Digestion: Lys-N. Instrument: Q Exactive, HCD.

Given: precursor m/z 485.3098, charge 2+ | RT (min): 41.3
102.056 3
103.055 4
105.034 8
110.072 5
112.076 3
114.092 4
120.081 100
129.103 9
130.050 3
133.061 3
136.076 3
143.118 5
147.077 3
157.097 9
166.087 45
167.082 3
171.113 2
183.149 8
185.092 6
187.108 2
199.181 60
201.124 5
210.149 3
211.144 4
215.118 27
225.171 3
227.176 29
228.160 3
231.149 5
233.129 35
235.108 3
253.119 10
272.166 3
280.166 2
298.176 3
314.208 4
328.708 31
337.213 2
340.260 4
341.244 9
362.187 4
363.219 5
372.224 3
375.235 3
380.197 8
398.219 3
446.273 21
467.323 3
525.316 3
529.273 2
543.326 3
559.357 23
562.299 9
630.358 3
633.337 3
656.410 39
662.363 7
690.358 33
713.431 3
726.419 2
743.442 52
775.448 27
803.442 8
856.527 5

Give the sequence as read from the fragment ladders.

The precursor m/z of 485.3098 at charge 2+ translates to a neutral mass of 968.605 Da.

For the y series, read from the C-terminus and start from water plus a proton (19.018):
y(n) 375.235: +356.217 = a gap (residues unknown)
y(n) 446.273: +71.038 = A
y(n) 559.357: +113.084 = L/I
y(n) 656.410: +97.053 = P
y(n) 743.442: +87.032 = S
y(n) 856.527: +113.085 = L/I
End of the y ladder to MH+: 113.09 = L/I

b ladder (N-terminus first), start = proton (1.007):
b2 227.176: +226.169 = possibly L/I + L/I
b3 314.208: +87.032 = S

These singly charged ions give only part of the sequence: LLSPLA<356.217>. Leu and Ile weigh the same, so both are written L.

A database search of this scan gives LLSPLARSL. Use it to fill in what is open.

RSL accounts for the 356.217 gap (calc. 356.217).
Whole peptide: calculated 968.602 Da, measured 968.605.

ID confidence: 99%
Ions assigned: 199.18 = a(2), 743.44 = y(7), 656.41 = y(6), 328.71 = y(6)++, 227.18 = b(2), 559.36 = y(5), 446.27 = y(4), 201.12 = y(2)-H2O, 856.53 = y(8), 363.22 = y(7)-H2O++, 314.21 = b(3), 114.09 = y(1)-H2O, 372.22 = y(7)++, 375.24 = y(3), 525.32 = int(PLARS), 298.18 = int(LSP), 280.17 = int(LSP-H2O), 726.42 = y(7)-NH3